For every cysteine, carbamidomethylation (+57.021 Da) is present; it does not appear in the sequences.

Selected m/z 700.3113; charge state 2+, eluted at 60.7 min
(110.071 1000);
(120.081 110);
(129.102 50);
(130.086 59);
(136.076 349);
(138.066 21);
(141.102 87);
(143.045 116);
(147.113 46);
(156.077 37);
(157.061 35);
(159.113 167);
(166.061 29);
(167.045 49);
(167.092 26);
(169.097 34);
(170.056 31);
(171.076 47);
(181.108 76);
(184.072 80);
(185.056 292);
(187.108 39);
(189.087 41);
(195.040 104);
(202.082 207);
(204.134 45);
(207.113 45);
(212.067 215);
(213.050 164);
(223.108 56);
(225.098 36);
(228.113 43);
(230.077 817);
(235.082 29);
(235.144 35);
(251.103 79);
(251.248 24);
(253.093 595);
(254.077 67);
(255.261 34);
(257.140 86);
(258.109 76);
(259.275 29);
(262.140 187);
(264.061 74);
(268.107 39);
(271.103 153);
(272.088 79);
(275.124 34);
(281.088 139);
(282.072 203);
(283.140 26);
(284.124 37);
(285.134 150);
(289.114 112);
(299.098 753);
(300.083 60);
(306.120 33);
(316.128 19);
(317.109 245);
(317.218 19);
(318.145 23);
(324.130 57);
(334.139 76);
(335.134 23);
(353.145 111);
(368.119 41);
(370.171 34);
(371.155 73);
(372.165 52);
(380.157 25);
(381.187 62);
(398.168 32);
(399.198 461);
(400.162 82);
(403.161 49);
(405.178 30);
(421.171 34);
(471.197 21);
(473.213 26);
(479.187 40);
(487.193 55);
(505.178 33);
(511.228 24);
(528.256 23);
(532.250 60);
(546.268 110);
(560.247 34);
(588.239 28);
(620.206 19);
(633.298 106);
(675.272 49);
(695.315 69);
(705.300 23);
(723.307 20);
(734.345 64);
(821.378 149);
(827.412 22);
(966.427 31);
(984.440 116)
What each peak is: 147.113 y1, 262.140 y2, 399.198 y3, 546.268 y4, 633.298 y5, 734.345 y6, 821.378 y7, 984.440 y8, 230.077 b2, 317.109 b3, 129.102 y1-H2O, 130.086 y1-NH3, 381.187 y3-H2O, 528.256 y4-H2O, 966.427 y8-H2O, 212.067 b2-H2O, 213.050 b2-NH3, 299.098 b3-H2O, 300.083 b3-NH3, 398.168 b4-H2O, 202.082 a2, 289.114 a3, 159.113 SV-CO internal, 169.097 SV-H2O internal, 171.076 ST-H2O internal, 187.108 SV internal, 189.087 ST internal, 223.108 YS-CO internal, 225.098 HD-CO internal, 251.103 YS internal, 253.093 HD internal, 257.140 FH-CO internal, 285.134 FH internal, 372.165 SFH internal, 400.162 FHD internal, 473.213 TSFH internal, 487.193 SFHD internal, 110.071 immonium H, 120.081 immonium F, 136.076 immonium Y
Match: DNSVYSTSFHDK
Certainty: 99%
Calculated mass: 1398.6052 Da; Error: +2.1 ppm; Matched intensity: 68%; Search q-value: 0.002

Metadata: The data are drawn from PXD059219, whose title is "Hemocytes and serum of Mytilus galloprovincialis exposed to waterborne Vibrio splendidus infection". This one is from Mytilus galloprovincialis. Recorded for this sample: run type: fraction series; material: hemocytes; tmt mix: 5 control and 5 Vibrio splendidus infected pools; fraction: high pH fraction 1. Proteolysis was carried out with trypsin. The spectra were recorded on LTQ Orbitrap Elite.